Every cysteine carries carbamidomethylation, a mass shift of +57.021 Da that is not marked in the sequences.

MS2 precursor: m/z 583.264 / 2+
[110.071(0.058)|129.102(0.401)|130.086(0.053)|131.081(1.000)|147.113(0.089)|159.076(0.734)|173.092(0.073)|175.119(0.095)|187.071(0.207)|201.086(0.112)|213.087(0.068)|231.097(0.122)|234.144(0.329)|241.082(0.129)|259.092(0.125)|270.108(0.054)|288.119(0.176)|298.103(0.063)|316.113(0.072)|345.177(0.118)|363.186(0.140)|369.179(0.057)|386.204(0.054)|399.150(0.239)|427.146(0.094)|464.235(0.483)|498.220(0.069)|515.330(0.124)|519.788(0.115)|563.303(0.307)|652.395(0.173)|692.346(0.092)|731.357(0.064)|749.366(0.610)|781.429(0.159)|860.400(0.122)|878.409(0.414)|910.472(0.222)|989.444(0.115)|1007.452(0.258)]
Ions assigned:
ion	m/z
y1	147.113
y2	234.144
y3	363.186
y4	464.235
y5	563.303
y6	692.346
y7	749.366
y8	878.409
y9	1007.452
b2	159.076
b3	288.119
y1-H2O	129.102
y1-NH3	130.086
y3-H2O	345.177
y7-H2O	731.357
y8-H2O	860.400
y9-H2O	989.444
b3-H2O	270.108
b4-H2O	399.150
a2	131.081
int. AE-CO	173.092
int. EG	187.071
int. AE	201.086
int. TE-H2O	213.087
int. TE	231.097
int. EE-H2O	241.082
int. EE	259.092
int. EEG-H2O	298.103
int. EEG	316.113
Potential peptides:
1) SAEEGEVTESK | very strong, 99%
Molecular formula: C46H76N12O23
Monoisotopic mass: 1164.5146 Da
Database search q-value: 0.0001
Taxon: Mus musculus
Observed mass: 1164.513 Da
Stretches of unproven order: S1-A2
Further peaks fit a co-eluting peptide: GAKEEHGGLIR [z=2] - y1 175.119, b4 386.204, y5 515.330, y7 781.429, y8 910.472

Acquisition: The sample was prepared from Mus musculus. The sample was digested using trypsin. Instrument used: Orbitrap Exploris 480. Fragmentation used: HCD.